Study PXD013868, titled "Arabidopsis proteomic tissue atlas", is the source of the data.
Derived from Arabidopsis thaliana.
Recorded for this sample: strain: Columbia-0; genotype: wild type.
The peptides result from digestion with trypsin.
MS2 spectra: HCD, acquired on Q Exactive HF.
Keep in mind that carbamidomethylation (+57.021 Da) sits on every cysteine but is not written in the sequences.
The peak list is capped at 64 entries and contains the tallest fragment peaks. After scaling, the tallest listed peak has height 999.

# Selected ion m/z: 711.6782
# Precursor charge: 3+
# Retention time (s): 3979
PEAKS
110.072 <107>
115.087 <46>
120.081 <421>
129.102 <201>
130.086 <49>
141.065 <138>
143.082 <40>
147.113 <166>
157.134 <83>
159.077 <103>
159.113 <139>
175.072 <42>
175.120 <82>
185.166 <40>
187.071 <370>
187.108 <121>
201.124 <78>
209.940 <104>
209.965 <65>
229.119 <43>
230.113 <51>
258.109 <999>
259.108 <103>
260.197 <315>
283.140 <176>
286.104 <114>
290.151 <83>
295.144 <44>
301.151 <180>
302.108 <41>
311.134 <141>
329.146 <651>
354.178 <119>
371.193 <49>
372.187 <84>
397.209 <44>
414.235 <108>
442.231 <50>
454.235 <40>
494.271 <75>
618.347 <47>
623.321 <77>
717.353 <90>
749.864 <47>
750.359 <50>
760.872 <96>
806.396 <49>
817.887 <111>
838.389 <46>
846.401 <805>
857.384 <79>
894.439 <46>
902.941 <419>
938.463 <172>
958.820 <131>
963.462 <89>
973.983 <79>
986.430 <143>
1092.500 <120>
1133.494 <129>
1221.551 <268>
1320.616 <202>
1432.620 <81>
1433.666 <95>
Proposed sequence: ADAAIGNSLVEESEEKDDLK - very strong, 99%
Modified residues: none
Chemical formula: C88H145N23O38
Monoisotopic mass: 2132.0121 Da
Precursor error: +0.3 ppm
Explained intensity: 67%
Bond coverage: 14 of 19
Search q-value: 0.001
Measured neutral mass: 2132.013 Da
Peptide ends: one end was not made by the enzyme
Residues whose order the peaks leave open: A1-D2, S13-E15, K16-D18
Ions assigned: b3+ at 258.11, y15++ at 846.40, b4+ at 329.15, y16++ at 902.94, b2+ at 187.07, y2+ at 260.20, y10+ at 1221.55, y11+ at 1320.62, y1-H2O+ at 129.10, a4+ at 301.15, y17++ at 938.46, y1+ at 147.11, b4-H2O+ at 311.13, y9+ at 1092.50, y14++ at 817.89, a5+ at 414.24, a2+ at 159.08, y13++ at 760.87, y12++ at 717.35, y8+ at 963.46, int IGNS at 372.19, y18++ at 973.98, int SL at 201.12, a3+ at 230.11, b5+ at 442.23, y1-NH3+ at 130.09, int DAAI at 371.19, y5+ at 618.35, int AA-CO at 115.09, y16-NH3++ at 894.44, int VE at 229.12, int AA at 143.08